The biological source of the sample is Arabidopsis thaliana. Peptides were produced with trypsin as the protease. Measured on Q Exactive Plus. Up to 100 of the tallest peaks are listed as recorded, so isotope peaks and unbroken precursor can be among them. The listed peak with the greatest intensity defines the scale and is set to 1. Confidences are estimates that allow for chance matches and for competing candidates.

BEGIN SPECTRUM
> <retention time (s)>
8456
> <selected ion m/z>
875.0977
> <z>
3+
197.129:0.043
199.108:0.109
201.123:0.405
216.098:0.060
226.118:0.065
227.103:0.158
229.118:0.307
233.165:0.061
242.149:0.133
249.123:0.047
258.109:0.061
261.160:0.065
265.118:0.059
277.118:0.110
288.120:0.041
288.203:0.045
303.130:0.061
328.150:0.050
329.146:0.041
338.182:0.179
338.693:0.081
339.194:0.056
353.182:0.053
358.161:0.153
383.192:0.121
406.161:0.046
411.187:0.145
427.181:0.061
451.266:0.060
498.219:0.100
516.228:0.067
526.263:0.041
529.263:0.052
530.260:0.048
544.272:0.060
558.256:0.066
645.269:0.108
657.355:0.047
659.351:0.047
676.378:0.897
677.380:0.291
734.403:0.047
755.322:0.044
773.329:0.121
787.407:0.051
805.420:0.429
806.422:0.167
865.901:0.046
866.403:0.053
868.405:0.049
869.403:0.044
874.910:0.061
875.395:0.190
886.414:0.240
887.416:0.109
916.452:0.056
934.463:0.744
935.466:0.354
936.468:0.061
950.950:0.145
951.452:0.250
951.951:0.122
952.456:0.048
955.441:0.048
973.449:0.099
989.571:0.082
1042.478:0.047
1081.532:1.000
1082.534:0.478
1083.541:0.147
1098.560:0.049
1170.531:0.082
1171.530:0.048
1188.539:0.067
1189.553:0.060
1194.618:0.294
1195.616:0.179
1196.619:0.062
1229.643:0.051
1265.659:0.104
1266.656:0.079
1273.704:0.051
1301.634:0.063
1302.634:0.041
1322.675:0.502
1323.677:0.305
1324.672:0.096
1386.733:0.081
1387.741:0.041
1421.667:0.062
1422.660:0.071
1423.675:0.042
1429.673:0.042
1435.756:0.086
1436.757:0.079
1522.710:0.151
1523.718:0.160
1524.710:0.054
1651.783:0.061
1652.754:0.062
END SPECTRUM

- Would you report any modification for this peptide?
  None.

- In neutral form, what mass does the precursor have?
  The value is 2622.271 Da, the product of (m/z − 1.00728) and 3.

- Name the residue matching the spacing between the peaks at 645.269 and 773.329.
  Gap 128.060: glutamine (Q), residue mass 128.059.

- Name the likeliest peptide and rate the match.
  1. DLESAEQLSSQIGALFEEPQIYR [99%]

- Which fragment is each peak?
  y8 = 1081.532, y5 = 676.378, y7 = 934.463, y11 = 1322.675, y8 iso1 = 1082.534, y6 = 805.420, a2 = 201.123, y7 iso1 = 935.466, b2 = 229.118, y11 iso1 = 1323.677, y9 = 1194.618, y5 iso1 = 677.380, b8 = 886.414, y2 = 338.182, y9 iso1 = 1195.616, y6 iso1 = 806.422, int EP = 227.103, b3 = 358.161, y8 iso2 = 1083.541, int QL = 242.149, b7 = 773.329, int FE = 277.118, b8 iso1 = 887.416, int EP-CO = 199.108, b6 = 645.269, y10 = 1265.659, b5-H2O = 498.219, b9 = 973.449, y11 iso2 = 1324.672, y12 = 1435.756, b11-H2O = 1170.531, y5(2+) = 338.693, y10 iso1 = 1266.656, y12 iso1 = 1436.757, b5 = 516.228, b11 = 1188.539, int LF = 261.160, int PQ = 226.118, y9 iso2 = 1196.619, b4-H2O = 427.181, int EQ = 258.109, int LF-CO = 233.165, int SSQ = 303.130, y7 iso2 = 936.468, int SQ = 216.098, y3 = 451.266, y5(2+) iso1 = 339.194, y7-H2O = 916.452, y6-H2O = 787.407, b8-H2O = 868.405, b9-H2O = 955.441, b11-H2O iso1 = 1171.530, y5-NH3 = 659.351, int FE-CO = 249.123, b10-H2O = 1042.478, int FEE = 406.161, b7-H2O = 755.322, b8-H2O iso1 = 869.403, b14 = 1429.673, int AEQ = 329.146, int ESA = 288.120

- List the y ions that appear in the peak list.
  y2, y3, y5, y6, y7, y8, y9, y10, y11 and y12.